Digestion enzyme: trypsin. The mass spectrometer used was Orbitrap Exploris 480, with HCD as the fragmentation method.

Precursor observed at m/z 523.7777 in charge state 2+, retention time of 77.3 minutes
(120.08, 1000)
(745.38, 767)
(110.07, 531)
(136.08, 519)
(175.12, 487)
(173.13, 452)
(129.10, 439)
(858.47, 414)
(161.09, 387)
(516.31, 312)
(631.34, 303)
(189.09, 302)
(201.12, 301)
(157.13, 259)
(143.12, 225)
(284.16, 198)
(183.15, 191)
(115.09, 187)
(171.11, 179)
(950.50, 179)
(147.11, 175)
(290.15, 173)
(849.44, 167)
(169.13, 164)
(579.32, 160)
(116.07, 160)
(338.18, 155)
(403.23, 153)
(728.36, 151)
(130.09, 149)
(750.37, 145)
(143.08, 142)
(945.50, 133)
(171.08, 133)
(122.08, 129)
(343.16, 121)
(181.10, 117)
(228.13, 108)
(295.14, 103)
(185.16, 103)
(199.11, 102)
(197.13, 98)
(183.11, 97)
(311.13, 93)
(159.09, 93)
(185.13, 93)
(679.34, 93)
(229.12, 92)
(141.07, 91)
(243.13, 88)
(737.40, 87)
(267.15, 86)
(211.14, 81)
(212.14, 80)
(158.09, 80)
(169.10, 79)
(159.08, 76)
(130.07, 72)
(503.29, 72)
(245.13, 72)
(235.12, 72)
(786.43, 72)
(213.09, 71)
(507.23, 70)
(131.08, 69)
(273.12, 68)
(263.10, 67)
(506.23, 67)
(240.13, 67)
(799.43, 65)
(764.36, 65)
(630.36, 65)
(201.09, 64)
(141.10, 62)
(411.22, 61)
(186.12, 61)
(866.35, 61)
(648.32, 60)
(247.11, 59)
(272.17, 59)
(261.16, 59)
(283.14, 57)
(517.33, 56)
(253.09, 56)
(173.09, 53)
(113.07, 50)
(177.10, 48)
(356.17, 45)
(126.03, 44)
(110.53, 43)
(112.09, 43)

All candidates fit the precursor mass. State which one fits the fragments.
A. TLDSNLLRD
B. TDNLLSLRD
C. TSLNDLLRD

C

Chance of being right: 0.99
Identified fragments: 112.09 immonium R-NH3; 161.09 a2; 171.08 b2-H2O; 189.09 b2; 273.12 y2-NH3; 284.16 b3-H2O; 290.15 y2; 343.16 LND internal; 403.23 y3; 516.31 y4; 631.34 y5; 728.36 y6-NH3; 745.38 y6; 858.47 y7; 945.50 y8